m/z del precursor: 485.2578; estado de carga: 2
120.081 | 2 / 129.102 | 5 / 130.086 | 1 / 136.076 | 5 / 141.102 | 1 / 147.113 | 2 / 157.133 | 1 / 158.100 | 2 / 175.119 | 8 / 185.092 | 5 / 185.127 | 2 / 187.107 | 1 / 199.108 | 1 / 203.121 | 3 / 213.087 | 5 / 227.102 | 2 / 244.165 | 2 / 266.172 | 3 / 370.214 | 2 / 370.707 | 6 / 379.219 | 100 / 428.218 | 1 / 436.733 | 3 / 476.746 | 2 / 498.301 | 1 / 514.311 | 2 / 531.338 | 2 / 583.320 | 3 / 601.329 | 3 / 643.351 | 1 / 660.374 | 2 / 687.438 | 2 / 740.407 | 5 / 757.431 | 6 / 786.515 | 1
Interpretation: PDPESLRR (99%)
Theoretical neutral mass: 968.5039 Da
Precursor error: -3.0 ppm
Matched intensity: 83%
Bonds covered: 5 of 7
Precursor neutral mass: 968.501 Da
Explained peaks: 175.119 y1, 531.338 y4, 266.172 y4^2, 660.374 y5, 757.431 y6, 379.219 y6^2, 436.733 y7^2, 213.087 b2, 514.311 y4-17, 643.351 y5-17, 740.407 y6-17, 370.214 y6-18^2, 370.707 y6-17^2, 428.218 y7-17^2, 185.092 a2, 476.746 parent-17^2, 199.108 PE-28 internal, 227.102 PE internal, 583.320 PESLR internal

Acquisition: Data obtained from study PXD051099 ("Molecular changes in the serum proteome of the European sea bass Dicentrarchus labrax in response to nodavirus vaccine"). Sampled organism(s): Dicentrarchus labrax. Sample conditions: material: blood serum. Proteins were subjected to digestion with trypsin. Data were collected on Orbitrap Exploris 480.